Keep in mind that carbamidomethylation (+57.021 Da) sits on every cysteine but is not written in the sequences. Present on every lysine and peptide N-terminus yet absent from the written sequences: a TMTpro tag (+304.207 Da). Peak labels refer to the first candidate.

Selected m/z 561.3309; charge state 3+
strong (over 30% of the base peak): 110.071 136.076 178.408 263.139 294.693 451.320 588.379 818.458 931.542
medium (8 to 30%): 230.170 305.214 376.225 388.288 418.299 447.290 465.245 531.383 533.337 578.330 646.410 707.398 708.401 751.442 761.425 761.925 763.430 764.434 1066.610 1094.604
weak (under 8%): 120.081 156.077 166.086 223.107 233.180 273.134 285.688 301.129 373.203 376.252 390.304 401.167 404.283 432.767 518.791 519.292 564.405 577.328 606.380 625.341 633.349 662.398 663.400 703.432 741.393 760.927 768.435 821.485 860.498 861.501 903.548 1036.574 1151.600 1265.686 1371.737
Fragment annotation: 110.071 = imm(H), 136.076 = imm(Y), 273.134 = internal YH-CO, 294.693 = y2++, 301.129 = internal YH, 305.214 = intact tag, 376.225 = y3++, 390.304 = a1, 401.167 = internal LDGD, 418.299 = b1, 432.767 = y4++, 451.320 = y1, 518.791 = y6++, 519.292 = y6++ iso1, 531.383 = b2, 588.379 = y2, 646.410 = b3, 703.432 = b4, 751.442 = y3, 818.458 = b5, 903.548 = a6, 931.542 = b6, 1036.574 = y6, 1066.610 = a7, 1094.604 = b7, 1151.600 = y7
Sequences that fit:
- ILDGDLYHK | 0.99
Modifications: only the fixed ones; Molecular formula: C65[13C]14H126N14[15N]4O21; Error: +0.8 ppm; Explained intensity: 67%; Observed mass: 1680.971 Da; Order not shown by the fragments: none

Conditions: This sample is of Homo sapiens origin. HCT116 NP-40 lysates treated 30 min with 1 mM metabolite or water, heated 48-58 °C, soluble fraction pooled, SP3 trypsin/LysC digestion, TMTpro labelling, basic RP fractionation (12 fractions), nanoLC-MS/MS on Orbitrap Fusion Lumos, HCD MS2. Sample conditions: strain: HCT116; material: cell lysate; extract: soluble fraction after 48-58 °C heat gradient; multiplexed treatments: water control, O-acetyl-ADP-ribose, ADP-ribose, nicotinamide, NAD, AMP (1 mM each). The proteins underwent trypsin digestion. The fragmentation method was HCD, and the measurements were made on Orbitrap Fusion Lumos.